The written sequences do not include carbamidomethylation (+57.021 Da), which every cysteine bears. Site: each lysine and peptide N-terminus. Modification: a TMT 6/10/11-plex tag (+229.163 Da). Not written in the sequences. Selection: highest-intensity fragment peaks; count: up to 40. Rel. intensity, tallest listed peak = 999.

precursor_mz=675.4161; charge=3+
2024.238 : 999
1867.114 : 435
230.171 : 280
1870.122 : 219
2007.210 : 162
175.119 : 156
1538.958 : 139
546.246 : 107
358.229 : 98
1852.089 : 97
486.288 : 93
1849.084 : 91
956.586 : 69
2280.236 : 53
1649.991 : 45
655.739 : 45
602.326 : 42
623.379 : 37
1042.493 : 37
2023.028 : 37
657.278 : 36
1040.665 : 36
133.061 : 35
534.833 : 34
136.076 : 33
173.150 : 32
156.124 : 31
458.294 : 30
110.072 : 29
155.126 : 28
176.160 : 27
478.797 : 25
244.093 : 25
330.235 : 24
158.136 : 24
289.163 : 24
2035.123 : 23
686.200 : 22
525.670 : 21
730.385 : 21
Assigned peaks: 175.119 -> y1+, 230.171 -> whole tag, 330.235 -> a1+, 358.229 -> b1+, 458.294 -> a2+, 478.797 -> y6++, 486.288 -> b2+, 534.833 -> b5++, 956.586 -> y6+, 1538.958 -> y9+, 1649.991 -> y10-NH3+, 2024.238 -> parent+
Top candidate: QQPQKPQAQKR
How sure: highly likely, 90%
Competing matches: none
Modifications: only the fixed ones; Calculated mass: 2023.2259 Da; Precursor error: +0.3 ppm; Intensity explained: 52%; Protein: Protein RRP5 homolog (PDCD11, Q14690); Location: 1458-1468; Neutral mass: 2023.226 Da

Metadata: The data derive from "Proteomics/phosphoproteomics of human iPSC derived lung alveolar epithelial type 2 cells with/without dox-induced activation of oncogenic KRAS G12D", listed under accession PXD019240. The specimen is from Homo sapiens. Cleavage enzyme: trypsin. Tandem mass spectra were obtained on Q Exactive HF-X. The peak lists were processed by MaxQuant, which moves fragments of known charge to their 1+ m/z.